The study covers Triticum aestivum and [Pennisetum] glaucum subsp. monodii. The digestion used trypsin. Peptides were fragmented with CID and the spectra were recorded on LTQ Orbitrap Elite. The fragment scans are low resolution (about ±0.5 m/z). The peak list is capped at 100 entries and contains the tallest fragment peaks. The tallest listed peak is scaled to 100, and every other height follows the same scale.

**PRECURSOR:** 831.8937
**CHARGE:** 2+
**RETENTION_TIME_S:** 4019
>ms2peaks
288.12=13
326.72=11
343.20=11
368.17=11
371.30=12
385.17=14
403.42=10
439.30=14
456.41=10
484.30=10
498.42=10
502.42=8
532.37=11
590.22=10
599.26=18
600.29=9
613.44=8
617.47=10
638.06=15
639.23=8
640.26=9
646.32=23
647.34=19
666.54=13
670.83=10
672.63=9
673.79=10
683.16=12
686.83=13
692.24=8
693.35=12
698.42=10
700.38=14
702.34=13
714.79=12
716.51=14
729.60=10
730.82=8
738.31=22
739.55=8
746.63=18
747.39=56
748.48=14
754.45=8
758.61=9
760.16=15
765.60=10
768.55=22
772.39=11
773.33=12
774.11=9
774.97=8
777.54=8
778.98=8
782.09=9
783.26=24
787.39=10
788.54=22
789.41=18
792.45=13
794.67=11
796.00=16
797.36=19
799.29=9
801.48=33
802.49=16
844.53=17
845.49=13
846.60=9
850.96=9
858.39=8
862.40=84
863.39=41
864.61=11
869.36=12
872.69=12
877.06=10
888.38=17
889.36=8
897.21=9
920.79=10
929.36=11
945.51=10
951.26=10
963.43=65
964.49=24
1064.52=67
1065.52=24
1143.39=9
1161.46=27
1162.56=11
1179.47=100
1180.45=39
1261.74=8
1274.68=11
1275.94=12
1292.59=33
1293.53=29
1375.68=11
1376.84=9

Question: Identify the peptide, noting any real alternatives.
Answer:
  VAAELDTTDTNEDLR, 99%

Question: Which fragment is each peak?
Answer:
- y10, 1179.47
- y7, 862.40
- y9, 1064.52
- y8, 963.43
- y6, 747.39
- y7 isotope, 863.39
- y10 isotope, 1180.45
- b8, 801.48
- y11, 1292.59
- y11 isotope, 1293.53
- y9 isotope, 1065.52
- y8 isotope, 964.49
- y5, 646.32
- b6, 599.26
- b8 isotope, 802.49
- b7, 700.38
- y6 isotope, 748.48
- y2, 288.12
- b4, 371.30
- b13, 1375.68
- y4, 532.37
- a4, 343.20
- b5, 484.30
- y10++, 590.22
- b6 isotope, 600.29
- b13 isotope, 1376.84

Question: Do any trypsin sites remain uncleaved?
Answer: Zero missed sites.